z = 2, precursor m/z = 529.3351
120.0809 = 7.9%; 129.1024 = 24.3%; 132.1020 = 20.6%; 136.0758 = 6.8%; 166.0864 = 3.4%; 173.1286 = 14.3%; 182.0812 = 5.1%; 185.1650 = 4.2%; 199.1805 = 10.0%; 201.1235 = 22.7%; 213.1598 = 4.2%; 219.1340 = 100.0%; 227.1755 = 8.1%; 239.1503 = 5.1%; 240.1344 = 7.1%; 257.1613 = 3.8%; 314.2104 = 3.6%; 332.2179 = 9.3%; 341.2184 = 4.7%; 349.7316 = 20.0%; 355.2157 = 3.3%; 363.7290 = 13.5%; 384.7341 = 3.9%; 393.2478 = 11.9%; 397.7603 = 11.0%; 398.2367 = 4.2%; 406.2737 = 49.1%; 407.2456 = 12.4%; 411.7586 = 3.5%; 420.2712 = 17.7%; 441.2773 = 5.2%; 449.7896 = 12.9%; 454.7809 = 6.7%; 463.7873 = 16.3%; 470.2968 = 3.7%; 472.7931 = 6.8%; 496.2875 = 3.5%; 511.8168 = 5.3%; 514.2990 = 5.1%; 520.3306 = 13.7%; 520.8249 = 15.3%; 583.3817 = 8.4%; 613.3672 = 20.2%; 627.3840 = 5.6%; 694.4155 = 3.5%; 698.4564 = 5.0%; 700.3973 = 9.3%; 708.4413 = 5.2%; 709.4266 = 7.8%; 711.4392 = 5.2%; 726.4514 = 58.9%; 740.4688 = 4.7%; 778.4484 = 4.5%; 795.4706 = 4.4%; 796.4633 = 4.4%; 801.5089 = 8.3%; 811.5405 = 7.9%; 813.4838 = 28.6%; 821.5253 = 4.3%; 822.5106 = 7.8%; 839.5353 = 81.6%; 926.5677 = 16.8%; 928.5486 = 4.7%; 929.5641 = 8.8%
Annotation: {"y1 +L": 132.1020, "y2 +S": 219.1340, "y3 +L": 332.2179, "y7": 801.5089, "y8 +Q": 929.5641, "b2 +KQ": 257.1613, "b4 +KE": 514.2990, "b5 +V": 613.3672, "b6 +L": 726.4514, "b6^2+": 363.7290, "b7 +L": 839.5353, "b7^2+": 420.2712, "b8 +S": 926.5677, "b8^2+": 463.7873, "y2-18": 201.1235, "y3-18": 314.2104, "b2-18": 239.1503, "b2-17": 240.1344, "b4-18": 496.2875, "b6-18": 708.4413, "b6-17": 709.4266, "b6-17^2+": 355.2157, "b7-18": 821.5253, "b7-17": 822.5106, "b7-17^2+": 411.7586, "b8-18^2+": 454.7809, "a6": 698.4564, "a7": 811.5405, "precursor-18^2+": 520.3306, "precursor-17^2+": 520.8249, "int(VL-28)": 185.1650, "int(LL-28)": 199.1805, "int(VL)": 213.1598, "int(LL)": 227.1755, "int(KEVL)": 470.2968}
Rank 1: KQKEVLLSL, 99%
Modified residues: none; Theoretical neutral mass: 1056.6543 Da; Precursor mass error: +1.3 ppm; Matched intensity: 65%; Protein: Tryptophan 2,3-dioxygenase (TDO2, P48775); Taxon: Homo sapiens; Measured neutral mass: 1056.656 Da; Residues the ladder does not order: K3-E4

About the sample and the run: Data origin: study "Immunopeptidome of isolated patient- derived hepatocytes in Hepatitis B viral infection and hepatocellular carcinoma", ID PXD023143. Organism of origin: Homo sapiens. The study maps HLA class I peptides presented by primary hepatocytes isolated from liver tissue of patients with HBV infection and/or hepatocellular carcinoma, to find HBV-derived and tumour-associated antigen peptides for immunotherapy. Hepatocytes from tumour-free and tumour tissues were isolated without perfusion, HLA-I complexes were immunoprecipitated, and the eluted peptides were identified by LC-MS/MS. Experimental condition: extract: HLA-I bound peptides (immunoprecipitation). Note that the peptides were measured with no protease digestion. Fragmentation: HCD; instrument: Orbitrap Fusion Lumos.